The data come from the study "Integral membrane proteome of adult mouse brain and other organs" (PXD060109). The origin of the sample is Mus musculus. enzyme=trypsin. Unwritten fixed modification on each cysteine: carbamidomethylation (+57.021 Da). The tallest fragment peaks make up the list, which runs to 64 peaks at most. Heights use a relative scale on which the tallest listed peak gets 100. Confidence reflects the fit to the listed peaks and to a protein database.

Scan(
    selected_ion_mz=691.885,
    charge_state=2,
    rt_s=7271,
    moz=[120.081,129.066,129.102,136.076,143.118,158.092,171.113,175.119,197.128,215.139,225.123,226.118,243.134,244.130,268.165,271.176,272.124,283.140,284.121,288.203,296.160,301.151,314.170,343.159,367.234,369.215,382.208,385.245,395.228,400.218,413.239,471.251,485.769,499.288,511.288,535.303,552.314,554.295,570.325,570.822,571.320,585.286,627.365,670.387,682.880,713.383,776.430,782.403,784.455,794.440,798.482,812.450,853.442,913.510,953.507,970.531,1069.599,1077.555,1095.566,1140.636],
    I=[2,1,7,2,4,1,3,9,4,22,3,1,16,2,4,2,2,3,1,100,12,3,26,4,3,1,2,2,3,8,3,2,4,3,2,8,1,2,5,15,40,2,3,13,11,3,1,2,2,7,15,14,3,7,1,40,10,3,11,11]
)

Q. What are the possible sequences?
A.
1. EIAVGDKVPADIR: 99%

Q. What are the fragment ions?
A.
int. AV-CO 143.118
y1-NH3 158.092
int. AV 171.113
y1 175.119
int. VP 197.128
a2 215.139
b2-H2O 225.123
b2 243.134
int. DK 244.130
int. VPA 268.165
y2-NH3 271.176
int. VGD 272.124
y2 288.203
b3-H2O 296.160
int. GDK 301.151
b3 314.170
int. AVGD 343.159
a4 385.245
b4-H2O 395.228
int. VGDK 400.218
b4 413.239
y9^2 485.769
y10^2 535.303
y5-NH3 554.295
y11^2 570.822
y5 571.320
b6 585.286
y12^2 627.365
y6 670.387
prec-H2O^2 682.880
b7 713.383
a8 784.455
b8-H2O 794.440
y7 798.482
b8 812.450
y8 913.510
y9-NH3 953.507
y9 970.531
y10 1069.599
b11-H2O 1077.555
b11 1095.566
y11 1140.636

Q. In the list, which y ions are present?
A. y1, y2, y5, y6, y7, y8, y9, y10, y11 and y12.

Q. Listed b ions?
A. b2, b3, b4, b6, b7, b8 and b11.

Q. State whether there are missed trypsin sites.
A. 1 skipped, after K7.